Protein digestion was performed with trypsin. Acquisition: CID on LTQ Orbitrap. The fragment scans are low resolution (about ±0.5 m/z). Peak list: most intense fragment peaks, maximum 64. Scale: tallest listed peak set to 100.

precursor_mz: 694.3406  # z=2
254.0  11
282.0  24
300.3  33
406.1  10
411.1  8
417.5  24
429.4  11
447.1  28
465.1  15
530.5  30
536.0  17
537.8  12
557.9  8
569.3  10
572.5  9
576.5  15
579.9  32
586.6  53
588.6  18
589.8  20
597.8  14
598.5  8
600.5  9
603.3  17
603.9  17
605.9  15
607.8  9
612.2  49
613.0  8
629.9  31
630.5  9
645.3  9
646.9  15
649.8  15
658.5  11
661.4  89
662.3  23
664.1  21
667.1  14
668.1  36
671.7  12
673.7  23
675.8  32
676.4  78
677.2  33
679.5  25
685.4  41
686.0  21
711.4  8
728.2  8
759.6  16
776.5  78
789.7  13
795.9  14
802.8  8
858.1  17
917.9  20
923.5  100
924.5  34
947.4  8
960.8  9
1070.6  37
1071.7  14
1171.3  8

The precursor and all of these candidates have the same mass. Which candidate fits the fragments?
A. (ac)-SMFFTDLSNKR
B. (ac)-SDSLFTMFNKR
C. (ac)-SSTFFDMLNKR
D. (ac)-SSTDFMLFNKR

The answer is C.

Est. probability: 99%
Fragment matches:
* 417.5 = y(3)
* 530.5 = y(4)
* 661.4 = y(5)
* 776.5 = y(6)
* 923.5 = y(7)
* 1070.6 = y(8)
* 536.0 = y(8)^2
* 1171.3 = y(9)
* 586.6 = y(9)^2
* 629.9 = y(10)^2
* 465.1 = b(4)
* 612.2 = b(5)
* 300.3 = b(3)-H2O
* 447.1 = b(4)-H2O
* 685.4 = precursor-H2O^2
* 662.3 = y(5) M+1
* 924.5 = y(7) M+1
* 1071.7 = y(8) M+1